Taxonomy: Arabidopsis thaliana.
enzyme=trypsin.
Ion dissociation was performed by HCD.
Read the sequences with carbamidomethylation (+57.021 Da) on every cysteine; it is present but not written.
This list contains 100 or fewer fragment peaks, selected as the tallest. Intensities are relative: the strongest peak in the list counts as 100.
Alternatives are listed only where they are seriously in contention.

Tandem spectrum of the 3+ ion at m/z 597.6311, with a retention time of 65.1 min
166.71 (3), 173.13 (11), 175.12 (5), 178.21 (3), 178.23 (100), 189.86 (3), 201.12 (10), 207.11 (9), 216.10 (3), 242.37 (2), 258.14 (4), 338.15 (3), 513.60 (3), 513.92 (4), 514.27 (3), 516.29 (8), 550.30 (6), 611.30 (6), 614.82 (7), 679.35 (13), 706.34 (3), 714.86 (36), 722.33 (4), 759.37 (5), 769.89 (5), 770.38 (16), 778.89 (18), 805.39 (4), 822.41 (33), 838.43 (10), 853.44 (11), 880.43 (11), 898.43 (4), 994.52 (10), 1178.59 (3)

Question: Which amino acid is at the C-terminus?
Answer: Arginine, R.

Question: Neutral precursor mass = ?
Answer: It comes to 1789.871 Da, via (m/z − 1.00728) × 3.

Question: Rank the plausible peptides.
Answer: FSQAEEALRNELNNR (99%)

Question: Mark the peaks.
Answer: 175.12 y1 +R | 516.29 y4 +LNN | 759.37 y6 +NE | 550.30 y9^2 +ALR | 614.82 y10^2 +E | 679.35 y11^2 +E | 714.86 y12^2 +A | 778.89 y13^2 +Q | 822.41 y14^2 +S | 769.89 y13-18^2 | 770.38 y13-17^2 | 207.11 a2 | 216.10 int. SQ

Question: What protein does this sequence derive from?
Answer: Protein kinase domain-containing protein (AN1_LOCUS6378, A0A654EQ67), residues 19 to 33 (not unique: other genes encoding it, 4).

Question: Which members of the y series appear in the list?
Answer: y1, y4, y6, y9, y10, y11, y12, y13 and y14.